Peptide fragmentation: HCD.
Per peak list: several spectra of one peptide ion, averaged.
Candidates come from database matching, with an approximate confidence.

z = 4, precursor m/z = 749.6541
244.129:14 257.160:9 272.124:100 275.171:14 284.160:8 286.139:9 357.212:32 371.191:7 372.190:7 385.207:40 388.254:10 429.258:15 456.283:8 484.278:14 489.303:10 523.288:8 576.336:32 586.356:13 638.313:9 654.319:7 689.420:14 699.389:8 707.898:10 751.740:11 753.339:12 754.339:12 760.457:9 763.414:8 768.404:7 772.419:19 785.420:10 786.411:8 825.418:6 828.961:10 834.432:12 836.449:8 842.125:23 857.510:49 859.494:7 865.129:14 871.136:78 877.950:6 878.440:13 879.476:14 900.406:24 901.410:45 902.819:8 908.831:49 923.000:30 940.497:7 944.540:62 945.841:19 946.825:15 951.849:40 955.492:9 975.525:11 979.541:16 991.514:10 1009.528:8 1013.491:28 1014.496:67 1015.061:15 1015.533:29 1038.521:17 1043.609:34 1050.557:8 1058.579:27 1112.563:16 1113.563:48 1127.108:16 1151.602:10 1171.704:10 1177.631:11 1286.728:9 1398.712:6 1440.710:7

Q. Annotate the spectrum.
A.
* 275.171 = y2+ +QK
* 388.254 = y3+ +L
* 489.303 = y4+ +T
* 576.336 = y5+ +S
* 689.420 = y6+ +I
* 760.457 = y7+ +A
* 857.510 = y8+ +P
* 429.258 = y8++
* 944.540 = y9+ +S
* 1043.609 = y10+ +V
* 1171.704 = y11+ +K
* 586.356 = y11++
* 1286.728 = y12+ +D
* 707.898 = y13++ +Q
* 772.419 = y14++ +E
* 828.961 = y15++ +I
* 923.000 = y17++ +ST
* 979.541 = y18++ +I
* 1015.061 = y19++ +A
* 1058.579 = y20++ +S
* 1127.108 = y21++ +H
* 751.740 = y21+++
* 1177.631 = y22++ +T
* 785.420 = y22+++
* 842.125 = y24+++ +GL
* 871.136 = y25+++ +S
* 908.831 = y26+++ +L
* 951.849 = y27+++ +E
* 975.525 = y28+++ +A
* 272.124 = b3+ +AAE
* 385.207 = b4+ +L
* 1038.521 = b11+
* 1151.602 = b12+ +I
* 257.160 = y2-H2O+
* 699.389 = y13-NH3++
* 763.414 = y14-H2O++
* 244.129 = a3+
* 357.212 = a4+
* 284.160 = internal VSP
* 371.191 = internal IEQ
* 372.190 = internal QDK

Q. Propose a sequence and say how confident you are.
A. AAELSGLTHSAISTIEQDKVSPAISTLQK [99%]

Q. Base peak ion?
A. The ion at m/z 272.124 is b3+, corresponding to the first 3 residues (AAE), charge 1+.

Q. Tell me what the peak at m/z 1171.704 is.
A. The peak at m/z 1171.704 is the ion y11+, which here means the last 11 residues (KVSPAISTLQK), charge 1+.

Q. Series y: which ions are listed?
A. y2, y3, y4, y5, y6, y7, y8, y9, y10, y11, y12, y13, y14, y15, y17, y18, y19, y20, y21, y22, y24, y25, y26, y27 and y28.

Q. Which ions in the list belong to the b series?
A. b3, b4, b11 and b12.